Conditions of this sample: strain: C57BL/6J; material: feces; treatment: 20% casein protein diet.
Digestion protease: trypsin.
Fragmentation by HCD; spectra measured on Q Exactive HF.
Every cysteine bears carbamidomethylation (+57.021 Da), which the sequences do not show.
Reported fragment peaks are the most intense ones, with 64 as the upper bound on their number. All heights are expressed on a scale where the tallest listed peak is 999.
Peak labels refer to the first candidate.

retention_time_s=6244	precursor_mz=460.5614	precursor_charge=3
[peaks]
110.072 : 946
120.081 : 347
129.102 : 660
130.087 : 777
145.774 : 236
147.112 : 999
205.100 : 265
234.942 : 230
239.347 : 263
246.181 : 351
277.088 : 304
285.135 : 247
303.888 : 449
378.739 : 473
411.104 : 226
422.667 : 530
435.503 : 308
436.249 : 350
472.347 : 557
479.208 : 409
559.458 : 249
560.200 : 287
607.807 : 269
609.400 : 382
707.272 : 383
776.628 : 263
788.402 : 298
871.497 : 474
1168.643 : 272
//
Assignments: 147.112 y1 +K; 246.181 y2 +V; 472.347 y4 +LL; 609.400 y5 +H; 378.739 y6++ +F; 871.497 y7 +D; 436.249 y7++; 277.088 b2 +M(ox)E; 129.102 y1-H2O; 130.087 y1-NH3; 607.807 y10-H2O++; 560.200 b5-CH4SO; 285.135 int(FH); 110.072 Imm-H; 120.081 Imm-F
Top hit: M(ox)ETMDFHLLVK (prob. 90%); alternatively METM(ox)DFHLLVK (prob. 5%)
PTMs: oxidation on M1
Mass error: -0.1 ppm
Intensity explained: 63%
Protein: Transmembrane and immunoglobulin domain-containing protein 1 (Tmigd1, Q9D7L8)